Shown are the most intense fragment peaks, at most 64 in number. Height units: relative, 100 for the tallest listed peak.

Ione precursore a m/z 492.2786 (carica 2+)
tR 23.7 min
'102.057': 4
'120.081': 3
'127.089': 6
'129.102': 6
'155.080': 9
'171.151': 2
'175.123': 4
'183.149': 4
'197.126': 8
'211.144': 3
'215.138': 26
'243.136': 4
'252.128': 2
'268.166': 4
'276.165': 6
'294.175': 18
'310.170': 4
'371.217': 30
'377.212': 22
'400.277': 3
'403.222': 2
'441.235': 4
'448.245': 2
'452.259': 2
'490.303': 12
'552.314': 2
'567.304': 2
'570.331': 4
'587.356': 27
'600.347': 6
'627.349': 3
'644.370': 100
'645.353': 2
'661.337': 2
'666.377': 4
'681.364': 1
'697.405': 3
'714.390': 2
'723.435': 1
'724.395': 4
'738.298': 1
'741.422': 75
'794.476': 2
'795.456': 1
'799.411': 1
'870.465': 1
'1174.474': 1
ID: ELPGPITTR [confident]
Chemical formula: C43H74N12O14
Share of listed intensity explained: 81%
Bonds covered: 6 of 8
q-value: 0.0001
Species: Oryctolagus cuniculus
Residues whose order the peaks leave open: E1-L2, T8-R9
Labelled peaks:
'102.057': 4 = a1
'120.081': 3 = unknown
'127.089': 6 = unknown
'129.102': 6 = unknown
'155.080': 9 = internal PG
'171.151': 2 = unknown
'175.123': 4 = unknown
'183.149': 4 = internal LP-CO
'197.126': 8 = unknown
'211.144': 3 = internal LP
'215.138': 26 = a2
'243.136': 4 = b2
'252.128': 2 = unknown
'268.166': 4 = internal LPG
'276.165': 6 = y2
'294.175': 18 = y5²⁺
'310.170': 4 = unknown
'371.217': 30 = y7²⁺
'377.212': 22 = y3
'400.277': 3 = unknown
'403.222': 2 = unknown
'441.235': 4 = unknown
'448.245': 2 = unknown
'452.259': 2 = unknown
'490.303': 12 = y4
'552.314': 2 = unknown
'567.304': 2 = unknown
'570.331': 4 = y5-NH3
'587.356': 27 = y5
'600.347': 6 = unknown
'627.349': 3 = y6-NH3
'644.370': 100 = y6
'645.353': 2 = unknown
'661.337': 2 = unknown
'666.377': 4 = unknown
'681.364': 1 = unknown
'697.405': 3 = unknown
'714.390': 2 = unknown
'723.435': 1 = unknown
'724.395': 4 = y7-NH3
'738.298': 1 = unknown
'741.422': 75 = y7
'794.476': 2 = unknown
'795.456': 1 = unknown
'799.411': 1 = unknown
'870.465': 1 = unknown
'1174.474': 1 = unknown

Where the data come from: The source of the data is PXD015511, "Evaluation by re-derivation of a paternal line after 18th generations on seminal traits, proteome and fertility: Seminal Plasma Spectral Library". The analysed material came from Oryctolagus cuniculus. The study asks whether 18 generations of selection for daily weight gain in a paternal rabbit line changed semen traits, the seminal plasma and sperm proteome, and fertility, by comparing two groups re-derived from vitrified embryos. These runs form a spectral library: a pool of seminal plasma from both groups, split into gel slices and run in data-dependent mode to support later SWATH quantification. Experimental condition: strain: paternal line R; material: seminal plasma; extract: 1D SDS-PAGE gel slices, in-gel trypsin digest. Enzyme used for proteolysis: trypsin. Acquired on TripleTOF 5600.